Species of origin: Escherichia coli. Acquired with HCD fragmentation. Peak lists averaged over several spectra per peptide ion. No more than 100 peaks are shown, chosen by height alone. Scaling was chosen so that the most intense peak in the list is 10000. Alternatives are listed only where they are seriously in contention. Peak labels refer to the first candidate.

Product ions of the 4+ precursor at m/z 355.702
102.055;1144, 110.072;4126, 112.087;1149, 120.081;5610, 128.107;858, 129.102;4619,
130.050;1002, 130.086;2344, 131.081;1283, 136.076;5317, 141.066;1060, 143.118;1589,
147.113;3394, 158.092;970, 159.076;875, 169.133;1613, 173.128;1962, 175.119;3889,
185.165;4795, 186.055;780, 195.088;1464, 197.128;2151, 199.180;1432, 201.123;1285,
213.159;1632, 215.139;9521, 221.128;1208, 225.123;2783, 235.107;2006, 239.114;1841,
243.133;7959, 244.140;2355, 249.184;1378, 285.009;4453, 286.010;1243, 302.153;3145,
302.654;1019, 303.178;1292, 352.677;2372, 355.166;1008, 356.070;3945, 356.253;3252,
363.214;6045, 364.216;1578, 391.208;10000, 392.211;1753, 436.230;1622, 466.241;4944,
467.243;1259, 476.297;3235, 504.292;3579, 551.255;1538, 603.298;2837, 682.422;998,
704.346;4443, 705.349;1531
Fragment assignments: 175.119 (y1), 303.178 (y2), 466.241 (y3), 603.298 (y4), 302.153 (y4++), 704.346 (y5), 352.677 (y5++), 244.140 (b2), 391.208 (b3), 504.292 (b4), 158.092 (y1-NH3), 363.214 (a3), 476.297 (a4), 173.128 (internal-VT-CO), 185.165 (internal-IV-CO), 201.123 (internal-VT), 213.159 (internal-IV), 235.107 (internal-SF), 239.114 (internal-TH), 110.072 (imm(H)), 112.087 (imm(R-NH3)), 120.081 (imm(F)), 136.076 (imm(Y)), 302.654 (y4++ M+1), 364.216 (a3 M+1), 392.211 (b3 M+1), 467.243 (y3 M+1), 705.349 (y5 M+1)
Ranked matches:
* RSFIIVTHYQR - very strong, 99%
Mods: none
Theoretical neutral mass: 1418.7783 Da
Explained intensity: 56%
Backbone bonds with an ion: 8 of 10